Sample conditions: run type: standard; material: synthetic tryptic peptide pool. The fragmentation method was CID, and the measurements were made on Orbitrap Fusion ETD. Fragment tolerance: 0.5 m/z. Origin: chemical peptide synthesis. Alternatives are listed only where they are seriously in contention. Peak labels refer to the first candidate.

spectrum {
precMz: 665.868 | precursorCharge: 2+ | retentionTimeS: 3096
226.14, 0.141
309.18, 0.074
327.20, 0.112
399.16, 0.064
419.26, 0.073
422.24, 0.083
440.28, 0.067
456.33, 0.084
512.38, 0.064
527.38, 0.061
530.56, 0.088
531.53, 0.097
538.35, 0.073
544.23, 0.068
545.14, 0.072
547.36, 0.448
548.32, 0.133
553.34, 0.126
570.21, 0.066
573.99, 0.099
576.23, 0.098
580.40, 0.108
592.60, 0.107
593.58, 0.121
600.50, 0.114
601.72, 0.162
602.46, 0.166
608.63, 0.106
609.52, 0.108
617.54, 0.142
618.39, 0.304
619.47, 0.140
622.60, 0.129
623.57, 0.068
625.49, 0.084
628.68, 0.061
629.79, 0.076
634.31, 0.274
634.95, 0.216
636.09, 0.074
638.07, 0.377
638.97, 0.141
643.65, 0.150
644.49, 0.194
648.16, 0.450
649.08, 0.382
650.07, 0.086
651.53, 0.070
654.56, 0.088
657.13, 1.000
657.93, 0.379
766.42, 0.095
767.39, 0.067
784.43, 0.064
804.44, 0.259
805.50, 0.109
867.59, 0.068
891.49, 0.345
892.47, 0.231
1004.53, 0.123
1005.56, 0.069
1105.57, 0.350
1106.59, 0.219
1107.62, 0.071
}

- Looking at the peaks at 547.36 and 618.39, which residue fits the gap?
  A residue mass of 71.04, that of alanine (A), matches the observed gap of 71.03.

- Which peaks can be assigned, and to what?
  [(547.36, "y4"), (618.39, "y5"), (804.44, "y6"), (891.49, "y7"), (1004.53, "y8"), (1105.57, "y9"), (553.34, "y9++"), (617.54, "y10++"), (226.14, "b2"), (327.20, "b3"), (440.28, "b4"), (527.38, "b5"), (784.43, "b7"), (309.18, "b3-H2O"), (422.24, "b4-H2O"), (766.42, "b7-H2O"), (657.13, "prec-H2O++"), (548.32, "y4 isotope"), (619.47, "y5 isotope"), (805.50, "y6 isotope"), (892.47, "y7 isotope"), (1005.56, "y8 isotope"), (1106.59, "y9 isotope")]

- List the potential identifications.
    PQTLSWAPRFK (prob. 99%)

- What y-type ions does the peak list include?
  y4, y5, y6, y7, y8, y9 and y10.

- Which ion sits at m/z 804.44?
  The signal at m/z 804.44 is annotated y6: the last 6 residues (WAPRFK), charge 1+.